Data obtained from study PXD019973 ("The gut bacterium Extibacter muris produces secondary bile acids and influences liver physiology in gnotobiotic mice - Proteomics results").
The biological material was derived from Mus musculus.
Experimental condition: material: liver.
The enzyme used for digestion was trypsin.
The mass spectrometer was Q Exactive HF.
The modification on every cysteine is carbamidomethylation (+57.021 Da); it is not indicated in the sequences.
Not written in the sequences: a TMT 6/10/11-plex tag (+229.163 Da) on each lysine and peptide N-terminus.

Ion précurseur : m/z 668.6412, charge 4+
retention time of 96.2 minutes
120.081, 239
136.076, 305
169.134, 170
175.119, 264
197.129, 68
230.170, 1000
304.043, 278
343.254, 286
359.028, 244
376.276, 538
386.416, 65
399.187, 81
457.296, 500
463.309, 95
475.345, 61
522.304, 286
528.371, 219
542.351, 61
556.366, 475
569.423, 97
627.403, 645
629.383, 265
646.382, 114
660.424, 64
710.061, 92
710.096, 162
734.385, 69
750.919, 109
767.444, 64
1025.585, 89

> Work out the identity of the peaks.
175.12 -> y1; 522.30 -> y4; 734.39 -> y6; 646.38 -> y9 2+; 767.44 -> y11 2+; 343.25 -> b1; 457.30 -> b2; 556.37 -> b3; 627.40 -> b4; 1025.59 -> b8; 528.37 -> a3; 169.13 -> int PV-CO; 197.13 -> int PV; 399.19 -> int PVSD; 542.35 -> int KSP; 120.08 -> imm(F); 230.17 -> whole tag

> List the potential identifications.
LNVAPVSDIIEIKSPDTFVR - very strong, 99%

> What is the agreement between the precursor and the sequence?
m/z (calc) = 668.6413; error = -0.2 ppm.

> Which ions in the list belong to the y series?
y1, y4, y6, y9 and y11.

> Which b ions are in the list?
b1, b2, b3, b4 and b8.

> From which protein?
Electron transfer flavoprotein subunit alpha, mitochondrial (Etfa, Q99LC5), residues 127 to 146.